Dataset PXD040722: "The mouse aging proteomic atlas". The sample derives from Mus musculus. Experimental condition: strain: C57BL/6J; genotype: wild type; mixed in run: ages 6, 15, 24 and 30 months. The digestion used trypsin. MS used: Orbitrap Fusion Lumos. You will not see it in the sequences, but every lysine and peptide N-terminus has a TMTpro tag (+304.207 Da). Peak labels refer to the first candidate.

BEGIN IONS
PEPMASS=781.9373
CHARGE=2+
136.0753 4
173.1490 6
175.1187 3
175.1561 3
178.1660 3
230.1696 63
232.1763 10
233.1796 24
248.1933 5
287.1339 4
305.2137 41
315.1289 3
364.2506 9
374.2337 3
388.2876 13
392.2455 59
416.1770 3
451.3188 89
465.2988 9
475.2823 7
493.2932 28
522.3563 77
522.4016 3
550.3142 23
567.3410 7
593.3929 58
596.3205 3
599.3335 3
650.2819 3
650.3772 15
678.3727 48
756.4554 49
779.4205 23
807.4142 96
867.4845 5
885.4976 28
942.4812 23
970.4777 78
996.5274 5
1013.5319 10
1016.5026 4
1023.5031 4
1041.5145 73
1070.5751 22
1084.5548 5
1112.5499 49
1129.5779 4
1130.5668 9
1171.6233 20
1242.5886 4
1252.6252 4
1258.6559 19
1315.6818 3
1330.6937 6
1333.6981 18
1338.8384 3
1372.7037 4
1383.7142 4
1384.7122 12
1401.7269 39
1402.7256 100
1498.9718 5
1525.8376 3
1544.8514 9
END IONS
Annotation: 451.32 [y1] | 522.36 [y2] | 593.39 [y3] | 756.46 [y4] | 885.50 [y5] | 1070.58 [y7] | 1171.62 [y8] | 392.25 [b1] | 493.29 [b2] | 550.31 [b3] | 678.37 [b4] | 807.41 [b5] | 970.48 [b6] | 1041.51 [b7] | 1112.55 [b8] | 867.48 [y5-H2O] | 996.53 [y6-NH3] | 475.28 [b2-H2O] | 1023.50 [b7-H2O] | 364.25 [a1] | 465.30 [a2] | 650.38 [a4] | 779.42 [a5] | 942.48 [a6] | 1084.55 [a8] | 287.13 [int TGQ] | 315.13 [int GQE] | 416.18 [int TGQE] | 136.08 [imm. Y] | 305.21 [intact tag]
Best hit: STGQEYAAK (secure)
Theoretical neutral mass: 1561.8597 Da
Precursor mass error: +0.2 ppm
Backbone bonds with an ion: 8 of 8
Protein match: Serine/threonine-protein kinase 17B (Stk17b, Q8BG48)
Precursor neutral mass: 1561.860 Da